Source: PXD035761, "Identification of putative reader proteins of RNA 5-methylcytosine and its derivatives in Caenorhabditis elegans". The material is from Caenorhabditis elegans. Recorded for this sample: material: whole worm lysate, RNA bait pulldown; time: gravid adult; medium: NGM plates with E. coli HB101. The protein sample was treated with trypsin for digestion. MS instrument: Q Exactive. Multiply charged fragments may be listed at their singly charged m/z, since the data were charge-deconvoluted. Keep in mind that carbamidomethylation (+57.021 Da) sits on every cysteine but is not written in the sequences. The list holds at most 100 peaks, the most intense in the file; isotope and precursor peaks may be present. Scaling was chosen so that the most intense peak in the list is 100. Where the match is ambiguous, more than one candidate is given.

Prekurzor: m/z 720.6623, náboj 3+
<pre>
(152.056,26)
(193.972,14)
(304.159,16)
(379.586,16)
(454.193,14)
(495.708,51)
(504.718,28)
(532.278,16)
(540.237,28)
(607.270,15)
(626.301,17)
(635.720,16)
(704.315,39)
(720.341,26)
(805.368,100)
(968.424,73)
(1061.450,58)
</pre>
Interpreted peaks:
- y2 +ER, 304.159
- y4 +VE, 532.278
- y6 +GD, 704.315
- y7 +T, 805.368
- y8 +Y, 968.424
- b8^2, 454.193
- b9^2 +T, 504.718
- b10^2 +A, 540.237
- b9-H2O^2, 495.708
- b10-H2O, 1061.450
Peptide call: NDAHGHFQTALYTGDVEER
Estimated probability: 0.90
PTMs: none
Formula: C92H134N28O33
Explained intensity: 77%
From protein: Coatomer subunit alpha (copa-1, Q9N4H7)
Position in protein: 731-749
Neutral mass: 2158.965 Da
Stretches of unproven order: N1-Q8, G14-D15, V16-E17, E18-R19